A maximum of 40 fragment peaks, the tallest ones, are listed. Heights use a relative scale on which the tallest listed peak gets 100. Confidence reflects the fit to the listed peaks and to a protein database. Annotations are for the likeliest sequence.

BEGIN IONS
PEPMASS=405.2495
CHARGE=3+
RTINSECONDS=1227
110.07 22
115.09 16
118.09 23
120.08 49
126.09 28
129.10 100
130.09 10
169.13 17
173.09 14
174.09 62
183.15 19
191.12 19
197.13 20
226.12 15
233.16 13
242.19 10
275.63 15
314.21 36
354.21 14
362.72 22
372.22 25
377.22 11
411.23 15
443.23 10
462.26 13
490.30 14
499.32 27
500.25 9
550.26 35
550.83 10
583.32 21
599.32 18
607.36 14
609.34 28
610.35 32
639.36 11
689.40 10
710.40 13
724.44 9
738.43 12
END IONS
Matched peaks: 118.09 -> y1, 314.21 -> y3, 499.32 -> y5, 724.44 -> y7, 362.72 -> y7++, 550.83 -> y10++, 242.19 -> b2, 490.30 -> b4, 610.35 -> y6-NH3, 354.21 -> y7-NH3++, 372.22 -> b3-NH3, 377.22 -> int KFT, 411.23 -> int PQGK, 607.36 -> int PQGKPV, 120.08 -> Imm-F
Sequence: IKFTPQGKPVV 99%
Modifications: none; Molecular formula: C58H96N14O14; Calculated monoisotopic mass: 1212.7230 Da; From protein: Small ribosomal subunit protein uS8 (rpsH, B2UQM4); Residues: 65-75; Species: Akkermansia muciniphila; Cleavage: one end was not made by the enzyme

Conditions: Biological source: Akkermansia muciniphila ATCC BAA-835. The sample: strain: MucT (ATCC BAA-835); material: cells; medium: basal medium; treatment: vehicle control; time: 12 h. Enzymatic digestion was performed using trypsin. Acquired on Orbitrap Exploris 480 with HCD.